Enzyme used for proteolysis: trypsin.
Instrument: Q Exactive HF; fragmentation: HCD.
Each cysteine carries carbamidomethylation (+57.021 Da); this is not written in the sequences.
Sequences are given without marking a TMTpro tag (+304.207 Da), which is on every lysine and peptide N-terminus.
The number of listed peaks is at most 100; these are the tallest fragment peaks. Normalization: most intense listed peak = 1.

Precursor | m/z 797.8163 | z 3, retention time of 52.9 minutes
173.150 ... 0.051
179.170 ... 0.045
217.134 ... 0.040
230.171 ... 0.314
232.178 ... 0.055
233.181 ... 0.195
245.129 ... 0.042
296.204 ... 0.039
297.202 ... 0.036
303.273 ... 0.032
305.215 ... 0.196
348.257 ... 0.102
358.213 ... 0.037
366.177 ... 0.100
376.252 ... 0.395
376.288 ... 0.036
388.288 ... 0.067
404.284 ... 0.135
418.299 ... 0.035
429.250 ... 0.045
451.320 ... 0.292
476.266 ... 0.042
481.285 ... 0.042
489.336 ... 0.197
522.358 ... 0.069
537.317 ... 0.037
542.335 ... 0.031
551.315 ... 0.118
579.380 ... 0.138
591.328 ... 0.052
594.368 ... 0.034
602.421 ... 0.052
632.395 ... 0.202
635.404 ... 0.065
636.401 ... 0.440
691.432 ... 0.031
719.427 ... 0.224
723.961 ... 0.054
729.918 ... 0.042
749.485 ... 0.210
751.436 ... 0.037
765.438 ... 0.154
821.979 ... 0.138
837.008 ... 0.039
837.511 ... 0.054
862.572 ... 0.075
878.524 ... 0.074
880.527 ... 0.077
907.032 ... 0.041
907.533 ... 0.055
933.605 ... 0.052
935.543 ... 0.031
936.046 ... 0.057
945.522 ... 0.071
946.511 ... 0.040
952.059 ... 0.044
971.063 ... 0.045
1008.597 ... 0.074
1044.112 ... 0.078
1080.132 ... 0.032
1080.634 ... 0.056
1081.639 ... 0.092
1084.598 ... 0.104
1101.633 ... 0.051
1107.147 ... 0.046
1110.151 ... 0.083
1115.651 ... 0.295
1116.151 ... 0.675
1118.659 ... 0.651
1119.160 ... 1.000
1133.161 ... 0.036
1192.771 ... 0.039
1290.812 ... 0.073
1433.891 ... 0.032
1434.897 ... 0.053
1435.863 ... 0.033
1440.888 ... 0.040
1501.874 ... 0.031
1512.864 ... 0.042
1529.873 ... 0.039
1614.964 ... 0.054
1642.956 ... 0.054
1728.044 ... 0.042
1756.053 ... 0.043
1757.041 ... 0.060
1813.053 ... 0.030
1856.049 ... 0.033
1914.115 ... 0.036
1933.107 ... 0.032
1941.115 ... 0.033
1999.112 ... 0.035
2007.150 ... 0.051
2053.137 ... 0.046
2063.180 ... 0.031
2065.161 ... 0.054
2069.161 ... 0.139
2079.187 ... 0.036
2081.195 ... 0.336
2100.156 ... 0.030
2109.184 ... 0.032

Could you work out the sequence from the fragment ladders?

The 3+ precursor at m/z 797.8163 corresponds to a neutral mass of 2390.427 Da.

y ladder (C-terminus first), start = water + proton (19.018):
y1 451.320: +432.302 = K(+304.21)
y2 522.358: +71.038 = A
y3 579.380: +57.022 = G
y4 636.401: +57.021 = G
y5 749.485: +113.084 = L/I
y6 862.572: +113.087 = L/I
y7 933.605: +71.033 = A
y ion 1290.812: +357.207 = a gap that this step does not resolve
Between the last y ion and the whole peptide (MH+): 1100.62 = a gap that this step does not resolve

The b ions, taken from the N-terminus, build up from a proton (1.007):
b1 376.252: +375.245 = A with the terminal +304.21
b2 489.336: +113.084 = L/I
b3 632.395: +143.059 = E(+14.02)
b4 719.427: +87.032 = S
b6 945.522: +226.095 = possibly E + P (order not shown)
b7 1101.633: +156.111 = R
b ion 1529.873: +428.240 = a gap that this step does not resolve
b ion 1642.956: +113.083 = L/I
b ion 1813.053: +170.097 = possibly A + V, or G + L/I (order not shown)
b ion 1941.115: +128.062 = possibly Q, or A + G (order not shown)
Gap between the last b ion and the whole peptide (MH+, less water): 432.31 = K(+304.21)

From these steps alone: ALE(me)S[gap 226.095]R[gap 357.207]ALLGGAK. Read L as L or I.

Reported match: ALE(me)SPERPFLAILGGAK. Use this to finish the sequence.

Gap 226.095 -> PE (226.095)
Gap 357.207 -> PFL (357.205)
Calculated mass 2390.418 Da; observed 2390.427 Da.

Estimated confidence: fairly high, 90%
Peak identities: 305.22 = cleaved tag; 348.26 = a1+; 358.21 = internal PFL; 376.25 = b1+; 429.25 = internal PFLA; 451.32 = y1+; 489.34 = b2+; 522.36 = y2+; 542.34 = internal PFLAI; 551.32 = b7++; 579.38 = y3+; 591.33 = b8-NH3++; 632.40 = b3+; 636.40 = y4+; 691.43 = a4+; 719.43 = b4+; 723.96 = y11++; 729.92 = b10++; 749.49 = y5+; 765.44 = b11++; 821.98 = b12++; 837.01 = y13++; 837.51 = y13++ iso1; 862.57 = y6+; 878.52 = b13++; 880.53 = y14++; 907.03 = b14++; 907.53 = b14++ iso1; 933.61 = y7+; 935.54 = b15++; 936.05 = b15++ iso1; 945.52 = b6+; 952.06 = y15++; 971.06 = b16++; 1008.60 = y16++; 1084.60 = b7-NH3+; 1101.63 = b7+; 1290.81 = y10+; 1501.87 = a11+; 1529.87 = b11+; 1614.96 = a12+; 1642.96 = b12+; 1813.05 = b14+; 1941.12 = b16+